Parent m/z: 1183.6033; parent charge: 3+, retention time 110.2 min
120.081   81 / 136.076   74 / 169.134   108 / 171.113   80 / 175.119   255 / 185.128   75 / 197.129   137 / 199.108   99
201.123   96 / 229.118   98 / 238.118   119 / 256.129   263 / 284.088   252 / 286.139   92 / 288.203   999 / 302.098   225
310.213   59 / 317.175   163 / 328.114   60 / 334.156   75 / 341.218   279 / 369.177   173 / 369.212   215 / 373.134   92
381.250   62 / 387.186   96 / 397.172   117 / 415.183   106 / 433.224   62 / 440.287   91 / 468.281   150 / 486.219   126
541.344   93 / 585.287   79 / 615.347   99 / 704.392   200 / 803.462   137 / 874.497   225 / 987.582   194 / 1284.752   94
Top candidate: EGDIIAVPTGIVFWMYNDQDTPVIAVSLTDIR
Chance of being right: 90%
Next best: none
Modifications: none | Chemical formula: C161H250N38O50S | Calculated mass: 3547.7909 Da | Intensity explained: 81% | Cleavages seen: 9 of 31 | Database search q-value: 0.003 | Neutral mass: 3547.788 Da | Order not shown by the fragments: E1-D3, I5-D20, T21-V23, S27-D30
Ion assignments:
F immonium 120.081
Y immonium 136.076
int(VP-CO) 169.134
int(AV) 171.113
y1 175.119
int(IA) 185.128
int(VP) 197.129
int(PT) 199.108
int(SL) 201.123
int(DI) 229.118
int(PTG-H2O) 238.118
int(PTG) 256.129
b3-H2O 284.088
int(GDI) 286.139
y2 288.203
b3 302.098
int(PVI) 310.213
int(FW) 334.156
int(AVPT) 369.212
int(IAVP) 381.250
a4 387.186
b4-H2O 397.172
b4 415.183
int(VFW) 433.224
int(PTGIV) 468.281
int(PTGIVF) 615.347
y6 704.392
y7 803.462
y8 874.497
y9 987.582
y12 1284.752

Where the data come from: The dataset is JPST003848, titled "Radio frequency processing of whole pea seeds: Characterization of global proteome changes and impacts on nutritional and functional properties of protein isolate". The biological material was derived from Lathyrus oleraceus subsp. oleraceus. Digestion protease: trypsin. Data were collected on Q Exactive.